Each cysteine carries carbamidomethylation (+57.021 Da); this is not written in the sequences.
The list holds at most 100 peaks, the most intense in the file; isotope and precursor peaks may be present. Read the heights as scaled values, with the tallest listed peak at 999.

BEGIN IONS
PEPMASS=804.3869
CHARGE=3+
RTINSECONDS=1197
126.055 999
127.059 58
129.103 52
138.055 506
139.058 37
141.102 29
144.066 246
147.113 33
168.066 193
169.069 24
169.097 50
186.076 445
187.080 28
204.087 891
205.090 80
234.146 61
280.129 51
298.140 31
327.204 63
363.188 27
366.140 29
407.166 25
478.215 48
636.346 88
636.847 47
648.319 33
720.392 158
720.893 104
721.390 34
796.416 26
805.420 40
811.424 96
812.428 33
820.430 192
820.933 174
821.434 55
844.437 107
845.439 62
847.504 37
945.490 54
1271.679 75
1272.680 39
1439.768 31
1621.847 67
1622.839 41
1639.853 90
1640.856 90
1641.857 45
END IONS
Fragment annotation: 147.113 y(1) +K, 234.146 y(2) +S, 363.188 y(3) +E, 478.215 y(4) +D, 648.319 y(6) +AV, 844.437 y(8) +PV, 945.490 y(9) +T, 1271.679 y(12) +PTK, 636.346 y(12)++, 1439.768 y(14) +PA, 720.392 y(14)++, 298.140 b(3) +EAP, 796.416 b(8), 129.103 y(1)-H2O, 280.129 b(3)-H2O, 138.055 HexNAc fragment, 144.066 HexNAc fragment, 168.066 HexNAc-2H2O, 186.076 HexNAc-H2O, 204.087 HexNAc, 366.140 HexHexNAc, 820.430 Y0++, 1639.853 Y0, 141.102 internal-AP-CO, 169.097 internal-AP, 327.204 internal-PTK, 139.058 HexNAc fragment 13C, 169.069 HexNAc-2H2O 13C, 187.080 HexNAc-H2O 13C, 205.090 HexNAc 13C, 636.847 y(12)++ 13C, 720.893 y(14)++ 13C, 721.390 y(14)++ 13C2, 820.933 Y0++ 13C, 821.434 Y0++ 13C2, 845.439 y(8) 13C, 1272.680 y(12) 13C, 1640.856 Y0 13C, 1641.857 Y0 13C2
Assignment: EAPAPTKTPVAVDESK with O-linked sugar of composition HexNAc3Hex1 (+771.291 Da); the site is not settled
Conf.: 90%

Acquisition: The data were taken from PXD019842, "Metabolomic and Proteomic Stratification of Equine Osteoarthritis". In terms of species, the sample is from Equus caballus. Experimental condition: material: synovial fluid; extract: native (no depletion). Protein digestion was performed with trypsin. MS used: Q Exactive.